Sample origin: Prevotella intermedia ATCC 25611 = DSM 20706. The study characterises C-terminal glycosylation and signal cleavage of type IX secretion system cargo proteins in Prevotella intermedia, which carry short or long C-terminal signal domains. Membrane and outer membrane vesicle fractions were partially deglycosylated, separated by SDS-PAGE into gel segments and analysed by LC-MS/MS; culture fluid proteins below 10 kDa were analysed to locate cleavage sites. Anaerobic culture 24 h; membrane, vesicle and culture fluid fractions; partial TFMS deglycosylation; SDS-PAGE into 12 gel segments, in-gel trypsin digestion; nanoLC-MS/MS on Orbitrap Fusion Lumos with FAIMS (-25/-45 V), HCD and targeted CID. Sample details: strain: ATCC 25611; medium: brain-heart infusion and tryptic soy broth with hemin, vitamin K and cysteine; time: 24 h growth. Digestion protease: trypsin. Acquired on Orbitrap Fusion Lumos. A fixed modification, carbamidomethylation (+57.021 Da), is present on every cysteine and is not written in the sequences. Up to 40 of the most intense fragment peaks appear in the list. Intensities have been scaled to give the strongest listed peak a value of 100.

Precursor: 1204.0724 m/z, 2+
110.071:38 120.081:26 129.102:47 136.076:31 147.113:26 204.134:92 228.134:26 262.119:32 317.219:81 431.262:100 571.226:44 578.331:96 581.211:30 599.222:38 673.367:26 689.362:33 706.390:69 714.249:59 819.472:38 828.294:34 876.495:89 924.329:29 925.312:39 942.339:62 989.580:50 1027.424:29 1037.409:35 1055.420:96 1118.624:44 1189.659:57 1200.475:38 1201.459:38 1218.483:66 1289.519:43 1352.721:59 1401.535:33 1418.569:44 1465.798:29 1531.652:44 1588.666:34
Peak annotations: y1 = 147.113; y2 = 204.134; y3 = 317.219; y4 = 431.262; y5 = 578.331; y6 = 706.390; y7 = 819.472; y8 = 876.495; y9 = 989.580; y10 = 1118.624; y11 = 1189.659; y12 = 1352.721; y13 = 1465.798; b5 = 599.222; b6 = 714.249; b7 = 828.294; b8 = 942.339; b9 = 1055.420; b10 = 1218.483; b11 = 1289.519; b12 = 1418.569; b13 = 1531.652; b14 = 1588.666; y1-H2O = 129.102; y6-NH3 = 689.362; b5-H2O = 581.211; b8-H2O = 924.329; b8-NH3 = 925.312; b9-H2O = 1037.409; b10-H2O = 1200.475; b10-NH3 = 1201.459; b12-NH3 = 1401.535; a5 = 571.226; a9 = 1027.424; int(NL) = 228.134; int(FN) = 262.119; immonium H = 110.071; immonium F = 120.081; immonium Y = 136.076
Best candidate: GW[Oxidation]DSHDNNLYAELGLQFNLGK
Posterior probability: 0.60
Competing matches: GWDSH[Oxidation]DNNLYAELGLQFNLGK - 0.10; none of these - 0.30
Same sequence; the site is what is uncertain.
Measured neutral mass: 2406.130 Da